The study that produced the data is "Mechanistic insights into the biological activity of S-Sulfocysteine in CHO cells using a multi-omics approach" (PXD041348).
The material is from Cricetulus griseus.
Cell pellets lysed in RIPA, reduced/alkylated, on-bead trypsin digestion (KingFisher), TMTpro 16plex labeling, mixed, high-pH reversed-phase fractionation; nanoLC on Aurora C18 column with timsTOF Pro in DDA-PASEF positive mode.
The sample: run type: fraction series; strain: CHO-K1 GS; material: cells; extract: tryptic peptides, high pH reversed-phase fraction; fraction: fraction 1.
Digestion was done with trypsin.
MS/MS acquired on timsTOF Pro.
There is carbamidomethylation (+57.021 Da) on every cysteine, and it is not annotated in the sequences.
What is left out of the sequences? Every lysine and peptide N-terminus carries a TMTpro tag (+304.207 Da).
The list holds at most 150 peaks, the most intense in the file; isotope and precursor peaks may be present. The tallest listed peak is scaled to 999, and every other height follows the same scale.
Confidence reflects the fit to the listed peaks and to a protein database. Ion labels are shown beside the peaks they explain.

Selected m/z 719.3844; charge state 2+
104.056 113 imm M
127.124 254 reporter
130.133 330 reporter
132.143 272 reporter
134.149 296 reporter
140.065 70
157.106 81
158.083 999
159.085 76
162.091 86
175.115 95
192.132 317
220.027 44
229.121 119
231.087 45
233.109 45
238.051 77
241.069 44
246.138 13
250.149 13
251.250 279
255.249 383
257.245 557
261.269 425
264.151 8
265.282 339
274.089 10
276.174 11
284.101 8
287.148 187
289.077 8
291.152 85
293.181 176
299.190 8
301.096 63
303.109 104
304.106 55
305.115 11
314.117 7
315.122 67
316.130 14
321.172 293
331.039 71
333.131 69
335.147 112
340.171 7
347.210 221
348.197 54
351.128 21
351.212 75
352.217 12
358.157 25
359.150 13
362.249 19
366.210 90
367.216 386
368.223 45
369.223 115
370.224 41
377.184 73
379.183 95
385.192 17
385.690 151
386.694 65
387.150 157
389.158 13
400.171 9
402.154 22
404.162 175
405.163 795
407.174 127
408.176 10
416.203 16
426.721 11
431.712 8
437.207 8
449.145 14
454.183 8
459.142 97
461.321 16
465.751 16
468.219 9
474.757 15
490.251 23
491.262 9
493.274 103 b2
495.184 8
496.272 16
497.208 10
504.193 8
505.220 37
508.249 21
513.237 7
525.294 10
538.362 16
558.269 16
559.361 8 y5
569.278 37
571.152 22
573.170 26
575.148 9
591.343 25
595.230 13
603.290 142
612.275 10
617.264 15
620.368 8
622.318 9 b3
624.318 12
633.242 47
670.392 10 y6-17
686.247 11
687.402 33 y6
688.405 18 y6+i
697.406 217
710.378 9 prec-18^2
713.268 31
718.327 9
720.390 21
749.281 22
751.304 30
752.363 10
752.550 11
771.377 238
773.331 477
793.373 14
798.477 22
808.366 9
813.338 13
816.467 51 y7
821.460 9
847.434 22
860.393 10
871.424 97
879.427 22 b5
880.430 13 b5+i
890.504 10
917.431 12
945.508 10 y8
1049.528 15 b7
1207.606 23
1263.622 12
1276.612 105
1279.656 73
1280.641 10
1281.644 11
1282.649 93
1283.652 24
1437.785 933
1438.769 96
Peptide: GMEEQVAITR
Certainty: fairly high
PTMs: only the fixed ones; Chemical formula: C54[13C]7H105N15[15N]2O20S; Theoretical neutral mass: 1436.7618 Da; Precursor error: -5.3 ppm; Matched intensity: 12%; Bonds covered: 5 of 9; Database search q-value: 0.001; Order not shown by the fragments: G1-M2, V6-A7, I8-R10